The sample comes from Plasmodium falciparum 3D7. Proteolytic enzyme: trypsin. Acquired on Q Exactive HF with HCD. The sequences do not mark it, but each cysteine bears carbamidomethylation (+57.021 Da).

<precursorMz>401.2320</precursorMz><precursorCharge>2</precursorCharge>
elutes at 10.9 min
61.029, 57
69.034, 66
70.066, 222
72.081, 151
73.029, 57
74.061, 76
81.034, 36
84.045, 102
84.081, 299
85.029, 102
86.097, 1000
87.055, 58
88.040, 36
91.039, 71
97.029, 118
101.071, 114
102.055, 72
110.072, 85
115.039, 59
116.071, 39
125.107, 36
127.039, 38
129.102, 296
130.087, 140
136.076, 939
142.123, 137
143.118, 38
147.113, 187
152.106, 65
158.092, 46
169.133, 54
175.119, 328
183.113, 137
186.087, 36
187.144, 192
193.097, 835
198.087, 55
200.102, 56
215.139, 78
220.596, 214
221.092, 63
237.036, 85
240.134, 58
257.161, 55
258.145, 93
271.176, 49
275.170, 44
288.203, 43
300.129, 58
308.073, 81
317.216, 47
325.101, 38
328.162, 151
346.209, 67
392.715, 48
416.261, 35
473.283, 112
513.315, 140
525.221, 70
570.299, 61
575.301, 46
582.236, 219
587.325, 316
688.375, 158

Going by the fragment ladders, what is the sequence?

The precursor appears at m/z 401.2320 with charge 2+; its neutral mass is 800.449 Da.

y ladder, starting at 19.018 for water plus a proton, read from the C-terminus:
y1 175.119: +156.101 = R
y2 288.203: +113.084 = L/I
y3 416.261: +128.058 = Q
y4 473.283: +57.022 = G
y5 587.325: +114.042 = N
y6 688.375: +101.050 = T
Subtracting the last y ion from MH+: 113.08 = L/I

This spectrum was matched to LTNGQIR, which has a computed mass of 800.450 Da. The ladders do not distinguish L from I.

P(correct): 99%
What each peak is: [(86.097, "immonium L/I"), (175.119, "y1+"), (587.325, "y5+"), (187.144, "a2+"), (688.375, "y6+"), (101.071, "immonium Q"), (473.283, "y4+"), (84.045, "immonium Q-NH3"), (215.139, "b2+"), (74.061, "immonium T"), (570.299, "y5-NH3+"), (87.055, "immonium N"), (300.129, "internal NGQ"), (271.176, "y2-NH3+"), (392.715, "precursor-NH3++"), (158.092, "y1-NH3+"), (288.203, "y2+"), (416.261, "y3+")]